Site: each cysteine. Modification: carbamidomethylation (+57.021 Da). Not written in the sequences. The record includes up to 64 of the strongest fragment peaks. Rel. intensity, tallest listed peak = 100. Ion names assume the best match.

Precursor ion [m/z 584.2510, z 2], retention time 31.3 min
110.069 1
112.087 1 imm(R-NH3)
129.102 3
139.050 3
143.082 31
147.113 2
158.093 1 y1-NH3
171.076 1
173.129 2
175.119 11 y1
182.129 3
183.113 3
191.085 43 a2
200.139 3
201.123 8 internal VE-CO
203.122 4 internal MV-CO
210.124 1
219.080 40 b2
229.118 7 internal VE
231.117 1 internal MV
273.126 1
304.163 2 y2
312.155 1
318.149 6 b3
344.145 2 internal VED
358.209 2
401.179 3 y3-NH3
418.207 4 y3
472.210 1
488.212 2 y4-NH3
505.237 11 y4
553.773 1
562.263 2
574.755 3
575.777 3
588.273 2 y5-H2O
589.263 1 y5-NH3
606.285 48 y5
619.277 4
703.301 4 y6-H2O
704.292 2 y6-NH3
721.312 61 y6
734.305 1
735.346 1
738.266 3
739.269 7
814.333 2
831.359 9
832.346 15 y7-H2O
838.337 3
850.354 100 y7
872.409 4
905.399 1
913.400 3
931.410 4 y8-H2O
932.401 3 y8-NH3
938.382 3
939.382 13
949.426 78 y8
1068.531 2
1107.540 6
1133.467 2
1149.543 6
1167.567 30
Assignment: SMVEDTSNER (0.99)
PTMs: none
Monoisotopic mass: 1166.4874 Da
Mass error: +0.1 ppm
Matched intensity: 73%
Protein match: Peptidase S1 domain-containing protein (g.13647, A0A1B6EV87)
Residues: 26-35
Neutral mass: 1166.487 Da
Residues whose order the peaks leave open: S1-M2

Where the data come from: The sample: organism: Cuerna striata; material: spermatostyles (pooled from several males); extract: SDS-PAGE gel slice, in-gel tryptic digest; fraction: gel slice 4. Peptides were generated by digestion with trypsin. The measurements were made on Orbitrap Fusion Lumos.